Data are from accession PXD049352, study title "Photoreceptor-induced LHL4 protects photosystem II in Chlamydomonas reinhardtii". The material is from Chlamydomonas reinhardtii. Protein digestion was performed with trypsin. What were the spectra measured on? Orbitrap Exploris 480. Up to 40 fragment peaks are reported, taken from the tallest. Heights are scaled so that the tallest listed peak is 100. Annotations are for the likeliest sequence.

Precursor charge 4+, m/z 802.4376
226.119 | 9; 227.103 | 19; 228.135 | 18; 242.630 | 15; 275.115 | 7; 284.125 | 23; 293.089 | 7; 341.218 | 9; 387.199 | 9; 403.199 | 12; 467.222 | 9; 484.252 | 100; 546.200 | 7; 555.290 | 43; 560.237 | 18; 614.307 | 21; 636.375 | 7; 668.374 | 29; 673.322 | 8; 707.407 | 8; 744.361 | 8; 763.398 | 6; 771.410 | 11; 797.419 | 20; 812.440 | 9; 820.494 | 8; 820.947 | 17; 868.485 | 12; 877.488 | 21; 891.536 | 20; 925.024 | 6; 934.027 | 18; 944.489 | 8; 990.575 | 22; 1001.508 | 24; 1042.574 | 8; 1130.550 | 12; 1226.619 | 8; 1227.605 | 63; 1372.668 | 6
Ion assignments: 387.199 -> y3, 484.252 -> y4, 242.630 -> y4++, 555.290 -> y5, 668.374 -> y6, 797.419 -> y7, 944.489 -> y8, 1001.508 -> y9, 1130.550 -> y10, 1227.605 -> y11, 614.307 -> y11++, 228.135 -> b2, 341.218 -> b3, 771.410 -> b15++, 820.947 -> b16++, 877.488 -> b17++, 934.027 -> b18++, 990.575 -> b19++, 467.222 -> y4-NH3, 812.440 -> b16-NH3++, 868.485 -> b17-H2O++, 925.024 -> b18-H2O++, 227.103 -> internal-PE, 284.125 -> internal-PEG, 560.237 -> internal-PEGFE, 673.322 -> internal-PEGFEL
Putative peptide: QVLANGKKGDLNVGM(ox)VLILPEGFELAPPDR - 99%
Modified residues: oxidation on M15; Formula: C143H236N38O43S; Matched intensity: 82%; Bonds covered: 15 of 29; Organism: Chlamydomonas reinhardtii; Precursor neutral mass: 3205.721 Da; Order not fixed by the main ion series: Q1-V2, A4-M15, P28-R30